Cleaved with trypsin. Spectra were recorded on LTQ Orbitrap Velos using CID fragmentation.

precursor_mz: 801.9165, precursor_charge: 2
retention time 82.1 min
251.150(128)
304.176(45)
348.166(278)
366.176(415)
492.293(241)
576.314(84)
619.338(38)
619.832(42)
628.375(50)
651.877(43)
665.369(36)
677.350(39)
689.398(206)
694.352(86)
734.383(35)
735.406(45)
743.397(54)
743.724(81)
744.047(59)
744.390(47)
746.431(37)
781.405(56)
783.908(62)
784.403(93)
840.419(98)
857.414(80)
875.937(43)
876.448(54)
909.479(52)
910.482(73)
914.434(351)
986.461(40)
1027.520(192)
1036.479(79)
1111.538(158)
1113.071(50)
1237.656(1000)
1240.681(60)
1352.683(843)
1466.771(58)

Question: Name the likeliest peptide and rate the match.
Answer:
#1 HIDPILGYSDFIGR [firm, 99%]

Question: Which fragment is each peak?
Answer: 1237.656 [y11], 1352.683 [y12], 366.176 [b3], 914.434 [y8], 348.166 [b3-H2O], 492.293 [y4], 689.398 [b6], 1027.520 [y9], 1111.538 [b10], 251.150 [b2], 694.352 [y6], 576.314 [b5], 857.414 [y7], 909.479 [b8], 677.350 [b12-H2O(2+)]

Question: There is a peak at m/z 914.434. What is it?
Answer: The signal at m/z 914.434 is annotated y8: the last 8 residues (GYSDFIGR), charge 1+.

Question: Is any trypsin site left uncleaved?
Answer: There are none.